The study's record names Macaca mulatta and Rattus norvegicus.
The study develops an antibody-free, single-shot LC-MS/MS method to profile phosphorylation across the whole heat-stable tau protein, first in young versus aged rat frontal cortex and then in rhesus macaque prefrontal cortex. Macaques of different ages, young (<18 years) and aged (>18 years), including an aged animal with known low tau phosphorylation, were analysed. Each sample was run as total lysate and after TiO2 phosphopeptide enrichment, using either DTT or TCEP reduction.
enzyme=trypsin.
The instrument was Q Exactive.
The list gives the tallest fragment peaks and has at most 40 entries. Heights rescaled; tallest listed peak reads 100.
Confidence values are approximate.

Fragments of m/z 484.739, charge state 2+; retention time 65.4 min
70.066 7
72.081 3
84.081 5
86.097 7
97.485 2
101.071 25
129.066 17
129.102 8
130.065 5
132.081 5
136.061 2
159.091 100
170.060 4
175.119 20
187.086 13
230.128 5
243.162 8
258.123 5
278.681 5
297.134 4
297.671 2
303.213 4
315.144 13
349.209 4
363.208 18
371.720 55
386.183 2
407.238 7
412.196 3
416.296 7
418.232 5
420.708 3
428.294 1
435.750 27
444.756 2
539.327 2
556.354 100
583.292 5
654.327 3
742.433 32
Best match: GAWAS(ph)LKR
Match confidence: fairly confident
Close rivals: none close
Monoisotopic mass: 967.4641 Da
Intensity explained: 85%
Bond coverage: 6 of 7
Measured neutral mass: 967.463 Da
Ions assigned: y1 (175.119); y2 (303.213); y3 (416.296); y4 (583.292); y5 (654.327); y6^2+ (420.708); b2 (129.066); b3 (315.144); b4 (386.183); y4-H3PO4^2+ (243.162); y5-H3PO4 (556.354); y5-H3PO4^2+ (278.681); y6-H3PO4 (742.433); y6-H3PO4^2+ (371.720); y6-NH3^2+ (412.196); y7-H3PO4^2+ (407.238); b3-H2O (297.134); a2 (101.071); parent-H3PO4^2+ (435.750); internal AW-CO (230.128); internal AW (258.123); K-NH3 immonium (84.081); L/I immonium (86.097); W immonium (159.091)